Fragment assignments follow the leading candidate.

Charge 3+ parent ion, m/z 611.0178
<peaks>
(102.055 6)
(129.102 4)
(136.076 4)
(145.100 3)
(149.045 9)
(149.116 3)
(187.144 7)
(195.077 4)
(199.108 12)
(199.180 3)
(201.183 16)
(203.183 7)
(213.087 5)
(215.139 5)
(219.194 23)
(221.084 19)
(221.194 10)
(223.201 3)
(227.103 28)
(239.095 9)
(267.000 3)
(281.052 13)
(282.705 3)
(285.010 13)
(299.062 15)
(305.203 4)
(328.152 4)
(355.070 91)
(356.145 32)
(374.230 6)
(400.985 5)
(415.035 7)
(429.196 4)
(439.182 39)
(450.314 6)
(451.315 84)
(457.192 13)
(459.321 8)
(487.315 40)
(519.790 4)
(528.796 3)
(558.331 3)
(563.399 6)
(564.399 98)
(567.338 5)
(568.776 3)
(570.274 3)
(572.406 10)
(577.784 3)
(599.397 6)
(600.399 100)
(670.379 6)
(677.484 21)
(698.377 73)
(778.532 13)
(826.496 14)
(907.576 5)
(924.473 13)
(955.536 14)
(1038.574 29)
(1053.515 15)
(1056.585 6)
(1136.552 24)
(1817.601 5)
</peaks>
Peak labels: y1 451.315, y2 564.399, y2++ 282.705, y3 677.484, y4 778.532, y5 907.576, y7++ 567.338, b3 698.377, b5 924.473, b6 1053.515, y7-H2O++ 558.331, b2-H3PO4 487.315, b3-H3PO4 600.399, b5-H3PO4 826.496, b6-H3PO4 955.536, b7-H3PO4 1056.585, b7-H2O 1136.552, a3 670.379, int(TL-CO) 187.144, int(PE-CO) 199.108, int(TL) 215.139, int(PE) 227.103, int(PEE) 356.145, int(PEET) 457.192, int(PEETL) 570.274, imm. E 102.055
ID: [+304.2054]-S[+79.9663]ILPEETLLK[+304.2054]
Confidence in the match: 99%
PTMs: an iTRAQ 8-plex tag on the N-terminus, phosphorylation on S1 and an iTRAQ 8-plex tag on K10; Molecular formula: C66[13C]14H140N17[15N]2O26P; Error: -2.7 ppm; Explained intensity: 61%; Bond coverage: 6 of 9; Precursor neutral mass: 1830.032 Da; Order taken from the database: S1-L3, P4-E5

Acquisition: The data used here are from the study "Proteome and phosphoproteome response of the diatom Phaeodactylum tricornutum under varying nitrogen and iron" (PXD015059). Taxon: Phaeodactylum tricornutum. Sample details: material: cells; fraction: fraction 2. What were the spectra measured on? LTQ Orbitrap Velos.